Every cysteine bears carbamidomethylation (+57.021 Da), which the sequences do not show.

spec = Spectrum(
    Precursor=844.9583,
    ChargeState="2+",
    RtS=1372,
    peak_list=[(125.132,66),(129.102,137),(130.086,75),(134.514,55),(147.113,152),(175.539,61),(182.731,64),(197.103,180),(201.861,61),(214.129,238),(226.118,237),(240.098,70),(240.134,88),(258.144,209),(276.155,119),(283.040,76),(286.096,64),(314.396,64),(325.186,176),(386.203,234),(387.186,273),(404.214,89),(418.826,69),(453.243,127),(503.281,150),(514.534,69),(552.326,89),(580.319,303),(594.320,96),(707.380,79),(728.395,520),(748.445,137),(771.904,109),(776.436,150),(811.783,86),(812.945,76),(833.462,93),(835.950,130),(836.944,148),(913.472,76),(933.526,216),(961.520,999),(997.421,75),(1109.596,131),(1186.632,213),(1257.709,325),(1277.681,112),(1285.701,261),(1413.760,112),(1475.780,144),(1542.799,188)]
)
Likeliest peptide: GRPTPAPVGQPQVQEK [0.99]
Modified residues: none
Chemical formula: C73H121N23O23
Calculated mass: 1687.9006 Da
Precursor error: +0.9 ppm
Explained intensity: 84%
Cleavages seen: 10 of 15
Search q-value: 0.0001
Source protein: Fibrinogen beta chain (fgb, A0A671UJ46)
Residues: 73-88
Stretches of unproven order: G1-R2, P3-T4, P5-A6, P7-V8, P11-Q12
Fragment matches: 129.102 is y1-H2O, 130.086 is y1-NH3, 147.113 is y1, 197.103 is b2-NH3, 214.129 is b2, 226.118 is internal-QP, 258.144 is y2-H2O, 276.155 is y2, 325.186 is internal-PQV, 386.203 is y3-H2O, 387.186 is y3-NH3, 404.214 is y3, 453.243 is internal-QPQV, 503.281 is y4, 552.326 is a6, 580.319 is b6, 707.380 is b14++, 728.395 is y6, 748.445 is a8, 771.904 is b15++, 776.436 is b8, 833.462 is b9, 835.950 is precursor-H2O++, 913.472 is y8, 933.526 is a10, 961.520 is b10, 1109.596 is y10, 1186.632 is b12, 1257.709 is a13, 1277.681 is y12, 1285.701 is b13, 1413.760 is b14, 1475.780 is y14, 1542.799 is b15

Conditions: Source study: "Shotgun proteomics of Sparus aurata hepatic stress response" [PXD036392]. Sample organism: Sparus aurata. The sample: material: liver; trial: net handling; time: 45 days. The digest was prepared with trypsin. Source instrument: Q Exactive.